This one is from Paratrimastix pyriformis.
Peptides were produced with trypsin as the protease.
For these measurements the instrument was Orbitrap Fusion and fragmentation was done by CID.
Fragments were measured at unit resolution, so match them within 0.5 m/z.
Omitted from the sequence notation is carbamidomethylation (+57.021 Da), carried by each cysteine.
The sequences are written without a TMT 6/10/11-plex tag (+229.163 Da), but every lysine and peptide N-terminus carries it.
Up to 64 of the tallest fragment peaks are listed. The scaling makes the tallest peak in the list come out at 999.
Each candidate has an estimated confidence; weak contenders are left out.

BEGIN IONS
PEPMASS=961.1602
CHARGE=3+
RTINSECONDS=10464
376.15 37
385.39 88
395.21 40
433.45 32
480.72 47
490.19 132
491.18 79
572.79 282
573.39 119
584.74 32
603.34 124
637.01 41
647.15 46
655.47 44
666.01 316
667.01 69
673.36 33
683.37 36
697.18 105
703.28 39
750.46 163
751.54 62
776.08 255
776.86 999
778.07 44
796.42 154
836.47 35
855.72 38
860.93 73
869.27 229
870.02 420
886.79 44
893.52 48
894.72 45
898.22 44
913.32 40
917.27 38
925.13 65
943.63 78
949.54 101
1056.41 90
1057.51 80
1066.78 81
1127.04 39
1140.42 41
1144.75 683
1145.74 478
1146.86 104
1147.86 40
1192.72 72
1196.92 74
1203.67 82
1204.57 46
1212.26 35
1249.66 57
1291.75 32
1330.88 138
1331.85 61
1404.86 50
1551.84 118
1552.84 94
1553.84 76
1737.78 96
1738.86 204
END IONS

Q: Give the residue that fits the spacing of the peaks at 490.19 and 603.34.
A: Measured gap 113.15 versus residue mass 113.08: a match to leucine or isoleucine (L/I).

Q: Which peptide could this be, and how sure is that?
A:
1. QEDAYGYFSNFWPSPIFLGGK [0.99]

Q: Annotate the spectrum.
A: y2+ = 433.45, y7++ = 480.72, y3+ = 490.19, y9++ = 572.79, y4+ = 603.34, b4-H2O+ = 655.47, y10++ = 666.01, b4+ = 673.36, y5+ = 750.46, y5+ isotope = 751.54, y12++ = 796.42, b5+ = 836.47, b12++ = 869.27, b6+ = 893.52, y7-NH3+ = 943.63, b7+ = 1056.41, b16++ = 1066.78, y9+ = 1144.75, y9+ isotope = 1145.74, b8+ = 1203.67, b8+ isotope = 1204.57, y10+ = 1330.88, y10+ isotope = 1331.85, b11+ = 1551.84, b11+ isotope = 1552.84, b12+ = 1737.78

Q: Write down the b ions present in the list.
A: b4, b5, b6, b7, b8, b11, b12 and b16.